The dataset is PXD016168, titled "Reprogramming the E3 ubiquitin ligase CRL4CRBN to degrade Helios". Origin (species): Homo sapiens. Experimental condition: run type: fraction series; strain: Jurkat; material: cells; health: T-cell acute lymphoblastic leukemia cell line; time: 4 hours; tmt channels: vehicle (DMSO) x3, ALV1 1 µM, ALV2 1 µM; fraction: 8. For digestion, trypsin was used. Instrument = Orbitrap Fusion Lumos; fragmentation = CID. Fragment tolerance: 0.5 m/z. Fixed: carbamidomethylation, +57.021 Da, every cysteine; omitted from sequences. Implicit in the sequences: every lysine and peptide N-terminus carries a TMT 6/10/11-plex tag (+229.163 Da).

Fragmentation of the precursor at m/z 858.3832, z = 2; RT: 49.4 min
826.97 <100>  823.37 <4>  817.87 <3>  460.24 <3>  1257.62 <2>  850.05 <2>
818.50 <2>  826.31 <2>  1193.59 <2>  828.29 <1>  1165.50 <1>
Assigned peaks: {"b2": 460.24}
Putative IDs:
1) DDSTWNSEVM[Oxidation]MR	0.30
2) DDSTWNSEVMM[Oxidation]R	0.25
Localization is not certain.
Observed mass: 1714.752 Da